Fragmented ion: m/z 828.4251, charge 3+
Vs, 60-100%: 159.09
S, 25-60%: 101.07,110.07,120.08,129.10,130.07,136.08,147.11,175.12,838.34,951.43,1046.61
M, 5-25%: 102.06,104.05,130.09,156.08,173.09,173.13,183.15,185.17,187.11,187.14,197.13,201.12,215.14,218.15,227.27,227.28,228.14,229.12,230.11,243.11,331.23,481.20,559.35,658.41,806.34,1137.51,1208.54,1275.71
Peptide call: VEHDPMEIWATQSSTLVEVLAK
Confidence in the match: confident, 99%
Molecular formula: C110H175N27O36S | Monoisotopic mass: 2482.2414 Da | Precursor mass error: +4.9 ppm | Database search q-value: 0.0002 | Precursor neutral mass: 2482.253 Da
Peak labels: imm. Q 101.07 | imm. E 102.06 | imm. M 104.05 | imm. H 110.07 | y1-H2O 129.10 | y1-NH3 130.09 | y1 147.11 | imm. W 159.09 | AT internal 173.09 | TL-CO internal 187.14 | TL-H2O internal 197.13 | a2 201.12 | TL internal 215.14 | y2 218.15 | b2 229.12 | TQ internal 230.11 | y3 331.23 | b4 481.20 | y5 559.35 | y6 658.41 | b7 838.34 | b8 951.43 | y10 1046.61 | b9 1137.51 | b10 1208.54 | y12 1275.71

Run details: The protease here was trypsin. Fragment ions were generated by HCD.